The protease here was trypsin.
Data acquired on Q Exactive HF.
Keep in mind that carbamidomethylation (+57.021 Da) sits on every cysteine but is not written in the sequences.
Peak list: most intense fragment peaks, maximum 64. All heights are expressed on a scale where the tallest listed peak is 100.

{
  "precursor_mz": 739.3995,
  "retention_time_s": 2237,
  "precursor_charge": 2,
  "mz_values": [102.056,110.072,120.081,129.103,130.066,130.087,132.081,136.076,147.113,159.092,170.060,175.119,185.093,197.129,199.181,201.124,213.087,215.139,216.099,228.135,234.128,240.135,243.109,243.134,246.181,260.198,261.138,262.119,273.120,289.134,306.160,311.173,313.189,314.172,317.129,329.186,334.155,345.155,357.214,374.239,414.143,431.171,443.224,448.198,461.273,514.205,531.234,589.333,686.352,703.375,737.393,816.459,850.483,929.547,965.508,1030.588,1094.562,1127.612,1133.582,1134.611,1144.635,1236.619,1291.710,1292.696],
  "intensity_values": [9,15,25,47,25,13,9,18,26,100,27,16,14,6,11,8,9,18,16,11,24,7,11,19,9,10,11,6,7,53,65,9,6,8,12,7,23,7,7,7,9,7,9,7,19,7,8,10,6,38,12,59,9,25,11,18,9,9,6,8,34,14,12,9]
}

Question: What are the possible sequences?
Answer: WFNTIINQSQVK [99%]

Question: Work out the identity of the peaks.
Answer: imm F = 120.081, y1-H2O = 129.103, y1-NH3 = 130.087, y1 = 147.113, imm W = 159.092, int TI-H2O = 197.129, int TI = 215.139, int NT = 216.099, int IN = 228.135, int NQ = 243.109, y2 = 246.181, int FN = 262.119, a2 = 306.160, b2 = 334.155, y3-NH3 = 357.214, y3 = 374.239, b3-NH3 = 431.171, int INQS = 443.224, b3 = 448.198, y4 = 461.273, b4-H2O = 531.234, y5 = 589.333, y6-NH3 = 686.352, y6 = 703.375, y7 = 816.459, y8 = 929.547, y9 = 1030.588, y10-NH3 = 1127.612, y10 = 1144.635, y11 = 1291.710

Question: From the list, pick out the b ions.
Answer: b2 and b3.

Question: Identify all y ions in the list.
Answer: y1, y2, y3, y4, y5, y6, y7, y8, y9, y10 and y11.